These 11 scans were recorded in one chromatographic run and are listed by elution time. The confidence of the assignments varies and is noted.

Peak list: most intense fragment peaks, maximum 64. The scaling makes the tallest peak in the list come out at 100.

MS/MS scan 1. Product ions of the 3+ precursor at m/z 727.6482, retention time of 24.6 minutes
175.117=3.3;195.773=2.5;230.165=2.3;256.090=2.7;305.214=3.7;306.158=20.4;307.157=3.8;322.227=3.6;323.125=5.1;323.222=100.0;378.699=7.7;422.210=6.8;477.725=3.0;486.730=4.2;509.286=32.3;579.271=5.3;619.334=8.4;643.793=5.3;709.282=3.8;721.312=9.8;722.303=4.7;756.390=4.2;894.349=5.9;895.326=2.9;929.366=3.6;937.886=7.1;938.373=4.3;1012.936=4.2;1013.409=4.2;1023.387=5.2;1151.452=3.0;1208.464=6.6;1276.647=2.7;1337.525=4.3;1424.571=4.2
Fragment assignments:
y1 175.117
y2 306.158
b4++ 378.699
b5++ 422.210
b6-H2O++ 477.725
b6++ 486.730
b8++ 579.271
b3 619.334
b9++ 643.793
p-H2O+++ 721.312
b4 756.390
y8 894.349
b15-NH3++ 929.366
b15++ 937.886
y9 1023.387
y10 1151.452
y11 1208.464
y12 1337.525
y13 1424.571
Candidate: (tmtpro)-EANHSEGQEGSEEADMR isolated at M+1 [0.99]
PTMs: a TMTpro tag on the N-terminus
Calculated monoisotopic mass: 2178.9408 Da
Share of listed intensity explained: 39%
Cleavages seen: 9 of 16
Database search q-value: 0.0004
Organism: Homo sapiens
Measured neutral mass: 2179.923 Da (M+1 peak)

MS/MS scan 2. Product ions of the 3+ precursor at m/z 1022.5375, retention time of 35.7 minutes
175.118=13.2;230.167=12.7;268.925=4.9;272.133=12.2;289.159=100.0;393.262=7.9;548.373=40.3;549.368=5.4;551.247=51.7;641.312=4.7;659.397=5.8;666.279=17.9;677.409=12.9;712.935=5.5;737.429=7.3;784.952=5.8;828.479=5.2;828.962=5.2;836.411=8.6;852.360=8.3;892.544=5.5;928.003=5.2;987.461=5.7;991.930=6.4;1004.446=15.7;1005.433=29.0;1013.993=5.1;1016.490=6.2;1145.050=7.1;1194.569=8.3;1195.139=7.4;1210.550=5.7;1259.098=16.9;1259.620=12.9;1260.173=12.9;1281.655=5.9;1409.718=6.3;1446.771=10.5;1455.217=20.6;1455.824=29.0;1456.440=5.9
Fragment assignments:
y2 548.373
y3-H2O 659.397
y3 677.409
y7++ 712.935
y9++ 784.952
y10++ 828.479
b5 836.411
Candidate: (tmtpro)-SNNSETSSVAQSGSESK(tmtpro)VEPK(tmtpro) isolated at M+1 [0.90]
PTMs: a TMTpro tag on the N-terminus, a TMTpro tag on K17 and a TMTpro tag on K21
Calculated monoisotopic mass: 3063.6142 Da
Share of listed intensity explained: 15%
Cleavages seen: 6 of 20
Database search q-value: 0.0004
Measured neutral mass: 3064.591 Da (M+1 peak)

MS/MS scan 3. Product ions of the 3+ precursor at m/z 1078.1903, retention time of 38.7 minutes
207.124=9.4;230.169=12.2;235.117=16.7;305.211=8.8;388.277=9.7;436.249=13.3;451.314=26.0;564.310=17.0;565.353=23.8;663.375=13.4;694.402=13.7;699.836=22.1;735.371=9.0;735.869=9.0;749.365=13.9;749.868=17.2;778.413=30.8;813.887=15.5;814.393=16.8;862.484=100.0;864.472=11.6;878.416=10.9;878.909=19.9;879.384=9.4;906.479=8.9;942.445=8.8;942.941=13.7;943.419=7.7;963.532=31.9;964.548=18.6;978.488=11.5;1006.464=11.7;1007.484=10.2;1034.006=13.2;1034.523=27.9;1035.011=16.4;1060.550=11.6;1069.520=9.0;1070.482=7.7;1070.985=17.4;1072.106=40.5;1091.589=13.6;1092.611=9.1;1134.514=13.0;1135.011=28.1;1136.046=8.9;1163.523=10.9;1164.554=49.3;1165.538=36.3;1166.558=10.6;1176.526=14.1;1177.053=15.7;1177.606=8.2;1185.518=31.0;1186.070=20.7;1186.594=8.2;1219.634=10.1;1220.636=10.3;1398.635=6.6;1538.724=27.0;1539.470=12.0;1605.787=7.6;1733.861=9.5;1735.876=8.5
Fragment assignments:
internal-PH-CO 207.124
internal-PH 235.117
intact tag 305.211
b1 436.249
y1 451.314
b2 564.310
y2 565.353
b3 663.375
y3 694.402
b9++ 699.836
b10++ 749.365
b10++ iso1 749.868
b4 778.413
b11++ 813.887
b11++ iso1 814.393
y5 862.484
b12++ 878.416
b5 906.479
b13++ 942.445
b13++ iso1 942.941
y6 963.532
b14++ 1006.464
y15++ 1034.523
b15++ 1070.985
y7 1091.589
b16++ 1135.011
b7 1164.554
b17-H2O++ 1176.526
b17-NH3++ 1177.053
b17++ 1185.518
y8 1220.636
b9 1398.635
y11 1605.787
Candidate: (tmtpro)-MQVDQEEPHVEEQQQ(deam)QTPAENK(tmtpro) isolated at M+1 [0.45] / (tmtpro)-MQVDQEEPHVEEQQQQTPAENK(tmtpro) isolated at M+2 [0.40]
Organism: Homo sapiens
Measured neutral mass: 3231.549 Da (M+1 peak)

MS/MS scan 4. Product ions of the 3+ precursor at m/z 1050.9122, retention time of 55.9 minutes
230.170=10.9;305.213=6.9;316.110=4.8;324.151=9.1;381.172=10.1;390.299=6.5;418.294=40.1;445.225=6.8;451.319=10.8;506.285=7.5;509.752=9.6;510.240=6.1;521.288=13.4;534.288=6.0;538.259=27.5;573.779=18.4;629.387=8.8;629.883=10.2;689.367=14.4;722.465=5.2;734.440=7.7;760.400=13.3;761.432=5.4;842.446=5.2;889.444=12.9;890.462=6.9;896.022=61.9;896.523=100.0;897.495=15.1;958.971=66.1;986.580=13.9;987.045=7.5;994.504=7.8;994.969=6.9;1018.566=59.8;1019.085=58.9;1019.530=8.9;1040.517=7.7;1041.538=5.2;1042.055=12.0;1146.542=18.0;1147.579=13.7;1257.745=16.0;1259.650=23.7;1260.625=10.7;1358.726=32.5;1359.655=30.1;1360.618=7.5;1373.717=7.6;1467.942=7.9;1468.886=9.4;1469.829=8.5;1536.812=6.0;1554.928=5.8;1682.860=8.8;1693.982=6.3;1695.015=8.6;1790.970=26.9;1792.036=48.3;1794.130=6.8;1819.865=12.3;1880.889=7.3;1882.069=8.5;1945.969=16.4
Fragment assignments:
intact tag 305.213
internal-EEG 316.110
internal-PPE 324.151
b2 521.288
internal-PPEPI 534.288
y9++ 629.387
y9++ iso1 629.883
b4 689.367
y11++ 734.440
b5 760.400
b6 889.444
y14++ 896.022
y14++ iso1 896.523
b9 1146.542
y9 1257.745
b10 1259.650
b11 1358.726
y13 1693.982
Candidate: (tmtpro)-SEPAAEEGALVPPEPIPGTAQPVK(tmtpro)R isolated at M+2 [0.90]
PTMs: a TMTpro tag on the N-terminus and a TMTpro tag on K24
Calculated monoisotopic mass: 3147.7425 Da
Share of listed intensity explained: 34%
Cleavages seen: 10 of 24
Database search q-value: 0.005
Organism: Homo sapiens
Measured neutral mass: 3149.715 Da (M+2 peak)

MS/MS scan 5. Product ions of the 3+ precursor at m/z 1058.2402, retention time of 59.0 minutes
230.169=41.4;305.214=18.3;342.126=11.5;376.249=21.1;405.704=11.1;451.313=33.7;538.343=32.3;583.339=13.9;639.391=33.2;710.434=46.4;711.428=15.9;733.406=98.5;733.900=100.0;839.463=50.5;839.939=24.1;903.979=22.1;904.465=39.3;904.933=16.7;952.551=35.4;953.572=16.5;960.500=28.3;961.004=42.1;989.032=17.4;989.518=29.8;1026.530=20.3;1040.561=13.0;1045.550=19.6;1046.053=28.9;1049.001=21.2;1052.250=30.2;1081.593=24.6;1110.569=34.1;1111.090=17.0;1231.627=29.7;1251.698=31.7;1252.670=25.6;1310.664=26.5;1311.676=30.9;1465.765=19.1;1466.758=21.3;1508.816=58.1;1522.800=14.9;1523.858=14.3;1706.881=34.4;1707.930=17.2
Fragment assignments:
intact tag 305.214
internal-Q(deam)DP 342.126
b1 376.249
y1 451.313
y2 538.343
y3 639.391
y4 710.434
b8++ 733.900
y5 839.463
b10++ 839.939
b11++ 904.465
y6 952.551
b12++ 961.004
b13++ 989.518
b14++ 1046.053
p-NH3+++ 1052.250
y7 1081.593
b15++ 1110.569
b17++ 1231.627
y9 1251.698
b8 1466.758
Candidate: (tmtpro)-AVK(tmtpro)EEGQ(deam)DPDEIGIELEATSK(tmtpro) isolated at M+1 [0.85]
PTMs: a TMTpro tag on the N-terminus, a TMTpro tag on K3, deamidation on Q7 and a TMTpro tag on K21
Calculated monoisotopic mass: 3170.7016 Da
Share of listed intensity explained: 54%
Cleavages seen: 13 of 20
Organism: Homo sapiens
Measured neutral mass: 3171.699 Da (M+1 peak)

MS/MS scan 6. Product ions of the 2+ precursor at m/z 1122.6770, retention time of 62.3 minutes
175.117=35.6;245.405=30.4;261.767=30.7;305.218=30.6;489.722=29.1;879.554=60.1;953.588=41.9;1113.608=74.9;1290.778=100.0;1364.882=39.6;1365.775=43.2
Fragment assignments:
y1 175.117
y8 879.554
b3 953.588
y12 1290.778
Candidate: (tmtpro)-TK(tmtpro)DGQILPVPNVVVR isolated at M+1 [0.60]
Measured neutral mass: 2243.339 Da (M+1 peak)

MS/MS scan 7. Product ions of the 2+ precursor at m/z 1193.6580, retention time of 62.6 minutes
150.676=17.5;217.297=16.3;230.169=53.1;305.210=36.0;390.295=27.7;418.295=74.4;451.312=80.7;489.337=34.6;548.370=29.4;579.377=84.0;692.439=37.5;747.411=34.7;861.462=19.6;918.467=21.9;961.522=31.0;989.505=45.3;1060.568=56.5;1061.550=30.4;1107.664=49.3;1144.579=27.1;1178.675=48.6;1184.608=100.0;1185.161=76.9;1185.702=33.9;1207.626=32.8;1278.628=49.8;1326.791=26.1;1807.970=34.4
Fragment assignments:
b1 418.295
y1 451.312
b2 489.337
y2 579.377
b4 747.411
b5 861.462
a7 961.522
b7 989.505
b8 1060.568
y8 1107.664
b9 1207.626
Candidate: (tmtpro)-IAEENGAAFAGGTSLIQK(tmtpro) isolated at M+1 [0.99]
PTMs: a TMTpro tag on the N-terminus and a TMTpro tag on K18
Calculated monoisotopic mass: 2384.3197 Da
Share of listed intensity explained: 45%
Cleavages seen: 10 of 17
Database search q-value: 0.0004
Organism: Homo sapiens
Measured neutral mass: 2385.301 Da (M+1 peak)

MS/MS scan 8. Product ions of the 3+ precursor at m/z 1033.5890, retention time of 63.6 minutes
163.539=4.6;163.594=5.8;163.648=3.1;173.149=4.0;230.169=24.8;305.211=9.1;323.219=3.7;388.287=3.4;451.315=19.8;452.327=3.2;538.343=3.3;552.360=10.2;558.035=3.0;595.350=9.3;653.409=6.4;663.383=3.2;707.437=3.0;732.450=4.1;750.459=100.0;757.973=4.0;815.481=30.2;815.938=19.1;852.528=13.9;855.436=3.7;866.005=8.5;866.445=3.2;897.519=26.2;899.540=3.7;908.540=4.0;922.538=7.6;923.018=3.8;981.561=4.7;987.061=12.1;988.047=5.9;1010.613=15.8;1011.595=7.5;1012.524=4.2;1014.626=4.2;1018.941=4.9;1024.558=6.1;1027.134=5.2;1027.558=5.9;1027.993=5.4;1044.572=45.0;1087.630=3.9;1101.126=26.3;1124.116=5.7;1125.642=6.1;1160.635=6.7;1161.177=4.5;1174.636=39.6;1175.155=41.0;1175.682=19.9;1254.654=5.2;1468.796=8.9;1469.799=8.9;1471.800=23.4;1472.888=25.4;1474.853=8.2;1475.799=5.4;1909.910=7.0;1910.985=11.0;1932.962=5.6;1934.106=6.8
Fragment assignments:
intact tag 305.211
y1 451.315
y2 552.360
y3 653.409
b4++ 707.437
y4-H2O 732.450
y4 750.459
b5++ 757.973
b6++ 815.481
b2 852.528
b7++ 866.005
y5 897.519
b8++ 922.538
b3 981.561
b9++ 987.061
y6 1010.613
p-NH3+++ 1027.558
b10++ 1044.572
b11++ 1101.126
y7 1125.642
b12++ 1174.636
y8 1254.654
y10 1468.796
y10 iso1 1469.799
Candidate: (tmtpro)-K(tmtpro)DEK(tmtpro)TDTLEDLFPTTK(tmtpro) isolated at M+1 [0.99]
PTMs: a TMTpro tag on the N-terminus, a TMTpro tag on K1, a TMTpro tag on K4 and a TMTpro tag on K16
Calculated monoisotopic mass: 3096.7701 Da
Share of listed intensity explained: 56%
Cleavages seen: 14 of 15
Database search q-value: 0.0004
Organism: Homo sapiens
Measured neutral mass: 3097.745 Da (M+1 peak)

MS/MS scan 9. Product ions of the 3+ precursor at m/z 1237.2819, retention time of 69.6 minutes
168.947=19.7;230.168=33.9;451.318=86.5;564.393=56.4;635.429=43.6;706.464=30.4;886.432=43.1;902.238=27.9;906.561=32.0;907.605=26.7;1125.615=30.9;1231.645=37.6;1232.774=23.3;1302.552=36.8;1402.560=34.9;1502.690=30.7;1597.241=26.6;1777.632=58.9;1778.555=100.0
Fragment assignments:
y1 451.318
y2 564.393
y3 635.429
y4 706.464
b13++ 886.432
b8 1125.615
Candidate: (tmtpro)-GLSASYLEPDRYDEEEEGEESISLAAIK(tmtpro) isolated at M+1 [0.60]
Measured neutral mass: 3708.824 Da (M+1 peak)

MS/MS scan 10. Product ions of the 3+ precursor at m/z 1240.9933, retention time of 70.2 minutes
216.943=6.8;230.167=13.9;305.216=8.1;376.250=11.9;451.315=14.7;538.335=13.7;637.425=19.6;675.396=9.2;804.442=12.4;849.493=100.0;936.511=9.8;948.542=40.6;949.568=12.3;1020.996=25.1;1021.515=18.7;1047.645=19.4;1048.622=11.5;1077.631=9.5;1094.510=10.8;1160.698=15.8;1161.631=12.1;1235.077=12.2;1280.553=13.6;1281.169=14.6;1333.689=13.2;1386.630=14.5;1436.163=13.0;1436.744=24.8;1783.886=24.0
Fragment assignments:
intact tag 305.216
b1 376.250
y1 451.315
y3 637.425
b4 675.396
b5 804.442
y5 849.493
b14++ 1020.996
y7 1047.645
y8 1160.698
Candidate: (tmtpro)-AEAVESAQAGDK(tmtpro)C(cam)DFTGTLIVVPDVSK(tmtpro) isolated at M+1 [0.90]
PTMs: a TMTpro tag on the N-terminus, a TMTpro tag on K12, carbamidomethylation on C13 and a TMTpro tag on K27
Calculated monoisotopic mass: 3718.9909 Da
Share of listed intensity explained: 45%
Cleavages seen: 9 of 26
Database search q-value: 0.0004
Measured neutral mass: 3719.958 Da (M+1 peak)

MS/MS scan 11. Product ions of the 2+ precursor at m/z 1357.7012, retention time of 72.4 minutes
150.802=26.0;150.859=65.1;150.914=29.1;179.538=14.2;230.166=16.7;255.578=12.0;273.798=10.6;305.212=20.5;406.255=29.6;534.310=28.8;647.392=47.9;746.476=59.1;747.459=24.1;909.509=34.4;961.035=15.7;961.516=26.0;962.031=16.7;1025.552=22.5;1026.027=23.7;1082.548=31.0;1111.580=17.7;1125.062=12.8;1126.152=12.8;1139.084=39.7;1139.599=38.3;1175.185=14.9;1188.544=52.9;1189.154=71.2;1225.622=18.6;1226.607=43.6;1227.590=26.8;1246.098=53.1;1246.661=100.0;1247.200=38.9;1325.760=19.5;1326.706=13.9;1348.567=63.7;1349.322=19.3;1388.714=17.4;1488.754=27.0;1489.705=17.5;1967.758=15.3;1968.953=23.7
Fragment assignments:
intact tag 305.212
b1 406.255
b2 534.310
b3 647.392
b4 746.476
b5 909.509
b11++ 961.035
b12++ 1025.552
b13++ 1082.548
b7 1111.580
b14++ 1139.084
b8 1226.607
y9 1388.714
b10 1488.754
Candidate: (tmtpro)-TQIVYSDDVYK(tmtpro)ENLVDGF isolated at M+1 [0.98]
PTMs: a TMTpro tag on the N-terminus and a TMTpro tag on K11
Calculated monoisotopic mass: 2712.4144 Da
Share of listed intensity explained: 33%
Cleavages seen: 13 of 17
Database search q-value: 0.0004
Measured neutral mass: 2713.388 Da (M+1 peak)

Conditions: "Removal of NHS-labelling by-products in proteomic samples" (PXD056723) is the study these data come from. Species in the dataset: Homo sapiens and Bos taurus. The study develops a post-labelling treatment to reverse over-labelling of serine, threonine and tyrosine residues by NHS-ester isobaric (TMT) reagents, aiming to improve identification and quantitation. A BSA/casein digest was treated with methanol, ammonium hydroxide, hydroxylamine or methylamine, and TMTpro-labelled Expi293 human cell peptides were quenched with Tris, hydroxylamine or methylamine, then pooled and phospho-enriched to test compatibility with phosphopeptides. Tryptic digests labelled with TMTpro, quenched/treated with Tris, hydroxylamine or methylamine (or methanol, ammonium hydroxide for protein mix, 3 h); channels pooled and phosphopeptides enriched with magnetic Zr IMAC beads; LC-MS/MS on Orbitrap Ascend. The sample: strain: Expi293; material: cell line tryptic peptides; treatment: Tris quench. The digestion used trypsin. Spectra were acquired by HCD fragmentation; the instrument was Orbitrap Ascend.